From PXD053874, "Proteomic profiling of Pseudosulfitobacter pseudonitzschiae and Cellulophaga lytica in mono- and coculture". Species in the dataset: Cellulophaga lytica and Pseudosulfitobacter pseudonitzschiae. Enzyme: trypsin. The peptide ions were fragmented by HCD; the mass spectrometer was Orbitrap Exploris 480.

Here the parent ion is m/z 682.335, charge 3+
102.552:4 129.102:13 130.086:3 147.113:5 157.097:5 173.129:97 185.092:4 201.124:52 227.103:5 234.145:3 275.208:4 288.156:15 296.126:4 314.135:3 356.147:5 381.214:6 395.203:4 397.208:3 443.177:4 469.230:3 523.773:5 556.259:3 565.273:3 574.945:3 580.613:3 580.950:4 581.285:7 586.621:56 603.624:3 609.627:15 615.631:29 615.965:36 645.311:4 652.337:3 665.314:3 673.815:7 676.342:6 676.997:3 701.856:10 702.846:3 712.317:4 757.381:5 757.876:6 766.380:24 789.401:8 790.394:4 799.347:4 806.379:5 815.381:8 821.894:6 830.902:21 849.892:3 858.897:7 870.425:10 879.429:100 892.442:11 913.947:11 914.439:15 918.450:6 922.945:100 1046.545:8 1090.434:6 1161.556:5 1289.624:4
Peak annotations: 147.11 (y1 +K) | 234.15 (y2 +S) | 381.21 (y3 +F) | 652.34 (y5 +RD) | 789.40 (y6 +H) | 395.20 (y6 2+) | 918.45 (y7 +E) | 1046.55 (y8 +K) | 523.77 (y8 2+) | 1161.56 (y9 +D) | 581.29 (y9 2+) | 1289.62 (y10 +Q) | 645.31 (y10 2+) | 701.86 (y11 2+ +L) | 766.38 (y12 2+ +E) | 830.90 (y13 2+ +E) | 879.43 (y14 2+ +P) | 586.62 (y14 3+) | 922.95 (y15 2+ +S) | 615.63 (y15 3+) | 201.12 (b2 +SL) | 288.16 (b3 +S) | 129.10 (y1-H2O) | 130.09 (y1-NH3) | 757.38 (y12-H2O 2+) | 757.88 (y12-NH3 2+) | 821.89 (y13-H2O 2+) | 870.43 (y14-H2O 2+) | 913.95 (y15-H2O 2+) | 914.44 (y15-NH3 2+) | 173.13 (a2) | 676.34 (precursor-H2O 3+) | 157.10 (int(SP-CO)) | 185.09 (int(SP)) | 227.10 (int(PE)) | 296.13 (int(SPE-H2O)) | 314.14 (int(SPE)) | 356.15 (int(PEE)) | 443.18 (int(SPEE)) | 469.23 (int(PEEL)) | 556.26 (int(HRDF)) | 712.32 (int(PEELQD)) | 615.97 (y15 3+ isotope)
Sequence: SLSPEELQDKEHRDFSK
Match probability: 99%
Molecular formula: C87H137N25O32; Matched intensity: 87%; Cleavages seen: 14 of 16; Protein: UDP-glucuronate decarboxylase (Celly_1363, F0RHE8); Location: 308-324; Taxon: Cellulophaga lytica; Measured neutral mass: 2043.983 Da; Order taken from the database: S1-L2, R13-D14